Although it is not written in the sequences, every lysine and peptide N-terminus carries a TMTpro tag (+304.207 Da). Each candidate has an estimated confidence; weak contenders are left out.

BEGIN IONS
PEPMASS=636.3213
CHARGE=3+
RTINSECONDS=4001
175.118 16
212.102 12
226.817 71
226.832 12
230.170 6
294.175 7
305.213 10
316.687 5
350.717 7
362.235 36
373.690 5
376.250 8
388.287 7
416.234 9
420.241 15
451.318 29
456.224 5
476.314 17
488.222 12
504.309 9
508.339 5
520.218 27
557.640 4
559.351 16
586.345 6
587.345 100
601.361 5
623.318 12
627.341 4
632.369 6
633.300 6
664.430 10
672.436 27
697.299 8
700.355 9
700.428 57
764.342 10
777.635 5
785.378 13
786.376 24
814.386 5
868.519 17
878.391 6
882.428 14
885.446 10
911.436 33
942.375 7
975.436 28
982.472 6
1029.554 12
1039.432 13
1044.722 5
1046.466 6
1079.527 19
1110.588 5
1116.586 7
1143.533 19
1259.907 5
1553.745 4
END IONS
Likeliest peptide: GPQLPAPNMLM(+15.99)M(+15.99)DR (0.90) / GPQLPAPNM(+15.99)LM(+15.99)MDR (0.05)
Modified residues: oxidation on M11 and oxidation on M12; Theoretical neutral mass: 1905.9436 Da; Error: -0.8 ppm; Neutral mass: 1905.942 Da; Order not shown by the fragments: P2-Q3, P5-A6, N8-M9, L10-D13
Fragment annotation (first sequence):
* 587.345 = b3
* 700.428 = b4
* 362.235 = b1
* 975.436 = y8-64
* 520.218 = y8(2+)
* 672.436 = a4
* 868.519 = b6
* 559.351 = a3
* 175.118 = y1
* 1039.432 = y8
* 488.222 = y8-64(2+)
* 764.342 = y6-64
* 305.213 = cleaved tag
* 697.299 = y5
* 942.375 = y7
* 1046.466 = y9-64
* 633.300 = y5-64
* 456.224 = int PNML

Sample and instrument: Digestion: trypsin. Spectra were acquired on Orbitrap Fusion Lumos.